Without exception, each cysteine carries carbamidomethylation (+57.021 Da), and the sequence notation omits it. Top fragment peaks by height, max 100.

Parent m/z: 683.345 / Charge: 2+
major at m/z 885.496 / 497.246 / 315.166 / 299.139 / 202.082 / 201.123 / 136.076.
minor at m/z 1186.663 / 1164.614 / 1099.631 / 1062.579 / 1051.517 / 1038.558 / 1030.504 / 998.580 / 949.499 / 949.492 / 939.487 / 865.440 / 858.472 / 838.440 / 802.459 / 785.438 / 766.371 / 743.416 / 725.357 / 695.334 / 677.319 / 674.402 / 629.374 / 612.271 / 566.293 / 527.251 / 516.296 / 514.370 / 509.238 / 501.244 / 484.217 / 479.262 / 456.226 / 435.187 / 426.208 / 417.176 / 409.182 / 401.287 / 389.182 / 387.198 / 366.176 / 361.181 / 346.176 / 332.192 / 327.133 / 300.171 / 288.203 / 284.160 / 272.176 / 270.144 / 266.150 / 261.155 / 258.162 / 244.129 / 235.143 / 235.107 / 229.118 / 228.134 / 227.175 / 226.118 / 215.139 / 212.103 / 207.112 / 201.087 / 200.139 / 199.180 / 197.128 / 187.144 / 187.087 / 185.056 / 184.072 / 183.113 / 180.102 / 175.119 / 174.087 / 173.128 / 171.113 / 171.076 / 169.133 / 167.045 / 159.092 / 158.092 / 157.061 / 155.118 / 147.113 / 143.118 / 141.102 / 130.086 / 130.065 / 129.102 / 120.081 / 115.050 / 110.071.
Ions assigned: y1 +K 147.113, y2 +N 261.155, y3 +A 332.192, y4 +F 479.262, y5 +S 566.293, y6 +E 695.334, y7 +A 766.371, y8 +V 865.440, y9 +W 1051.517, y10 +L 1164.614, b2 +SN 202.082, b3 +L 315.166, b4 +W 501.244, y1-H2O 129.102, y1-NH3 130.086, y2-NH3 244.129, y6-H2O 677.319, b2-H2O 184.072, b2-NH3 185.056, b4-NH3 484.217, a2 174.087, internal-AESF 435.187, imm F 120.081, imm W 159.092
Plausible peptides:
1) SNLWVAESFANK (prob. 0.99)
PTMs: none
Formula: C62H92N16O19
Calculated monoisotopic mass: 1364.6725 Da
Share of listed intensity explained: 34%
Cleavages seen: 10 of 11
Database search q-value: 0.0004
Measured neutral mass: 1364.675 Da

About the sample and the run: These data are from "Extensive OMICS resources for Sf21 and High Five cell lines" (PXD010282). Species listed for the study: Spodoptera frugiperda and Trichoplusia ni. Protease: trypsin. Charge deconvolution was applied to those fragments whose charge was readable.